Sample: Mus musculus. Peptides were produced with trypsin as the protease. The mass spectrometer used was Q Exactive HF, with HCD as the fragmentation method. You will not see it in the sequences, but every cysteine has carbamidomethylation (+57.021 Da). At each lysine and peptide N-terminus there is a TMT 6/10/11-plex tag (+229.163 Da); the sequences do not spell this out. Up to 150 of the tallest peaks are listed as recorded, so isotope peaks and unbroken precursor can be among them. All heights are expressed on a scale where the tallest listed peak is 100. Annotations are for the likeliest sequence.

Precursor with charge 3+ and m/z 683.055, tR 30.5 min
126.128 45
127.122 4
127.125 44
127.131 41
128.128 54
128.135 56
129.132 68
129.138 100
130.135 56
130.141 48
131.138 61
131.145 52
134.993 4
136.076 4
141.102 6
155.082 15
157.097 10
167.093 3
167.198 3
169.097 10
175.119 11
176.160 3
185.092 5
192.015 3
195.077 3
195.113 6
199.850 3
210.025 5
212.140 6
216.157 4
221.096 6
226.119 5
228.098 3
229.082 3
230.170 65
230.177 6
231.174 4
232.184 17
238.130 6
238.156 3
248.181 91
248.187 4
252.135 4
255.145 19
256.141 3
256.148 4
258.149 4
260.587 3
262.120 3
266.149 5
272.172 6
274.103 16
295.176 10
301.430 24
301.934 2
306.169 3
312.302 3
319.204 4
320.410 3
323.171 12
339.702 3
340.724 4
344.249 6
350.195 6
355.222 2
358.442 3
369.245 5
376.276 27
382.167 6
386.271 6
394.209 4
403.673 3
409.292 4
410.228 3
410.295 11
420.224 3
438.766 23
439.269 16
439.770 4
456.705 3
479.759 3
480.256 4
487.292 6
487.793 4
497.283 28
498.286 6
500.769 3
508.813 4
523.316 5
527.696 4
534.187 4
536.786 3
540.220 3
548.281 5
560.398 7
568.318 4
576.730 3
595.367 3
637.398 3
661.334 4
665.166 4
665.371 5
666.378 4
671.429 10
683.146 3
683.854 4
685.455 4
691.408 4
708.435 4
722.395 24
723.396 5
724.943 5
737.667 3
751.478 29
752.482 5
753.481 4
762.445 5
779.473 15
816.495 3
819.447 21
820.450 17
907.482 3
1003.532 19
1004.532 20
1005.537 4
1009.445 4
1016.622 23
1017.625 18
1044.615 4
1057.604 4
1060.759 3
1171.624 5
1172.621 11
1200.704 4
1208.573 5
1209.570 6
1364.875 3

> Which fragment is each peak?
126.128 = reporter ion | 127.122 = reporter ion | 127.125 = reporter ion | 127.131 = reporter ion | 128.128 = reporter ion | 128.135 = reporter ion | 129.132 = reporter ion | 129.138 = reporter ion | 130.135 = reporter ion | 130.141 = reporter ion | 131.138 = reporter ion | 131.145 = reporter ion | 175.119 = y(1) | 226.119 = internal GPA | 230.170 = intact tag | 231.174 = intact tag isotope | 252.135 = internal PGP | 255.145 = y(2)-NH3 | 256.148 = y(2)-NH3 isotope | 266.149 = internal APP | 272.172 = y(2) | 319.204 = b(4)++ | 323.171 = internal PGPA | 386.271 = b(1) | 394.209 = internal PGPAA | 410.228 = y(9)++ | 420.224 = internal PGPAP | 438.766 = b(7)++ | 439.269 = b(7)++ isotope | 439.770 = b(7)++ 2nd isotope | 480.256 = y(5)-NH3 | 487.292 = b(8)++ | 487.793 = b(8)++ isotope | 497.283 = y(5) | 498.286 = y(5) isotope | 523.316 = b(3)-NH3 | 568.318 = y(6) | 637.398 = b(4) | 665.371 = y(7) | 666.378 = y(7) isotope | 691.408 = b(5)-NH3 | 708.435 = b(5) | 722.395 = y(8) | 723.396 = y(8) isotope | 751.478 = a(6) | 752.482 = a(6) isotope | 753.481 = a(6) 2nd isotope | 762.445 = b(6)-NH3 | 779.473 = b(6) | 819.447 = y(9) | 820.450 = y(9) isotope | 1003.532 = y(11) | 1004.532 = y(11) isotope | 1005.537 = y(11) 2nd isotope | 1016.622 = a(9) | 1017.625 = a(9) isotope | 1044.615 = b(9) | 1171.624 = y(13)

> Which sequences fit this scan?
RPGPAAPPAPSPGPAPGAPR
Estimated confidence: firm
Runners-up: none

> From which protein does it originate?
Palmitoyltransferase ZDHHC18 (Zdhhc18, Q5Y5T2), residues 24 to 43.

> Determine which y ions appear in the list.
y1, y2, y5, y6, y7, y8, y9, y11 and y13.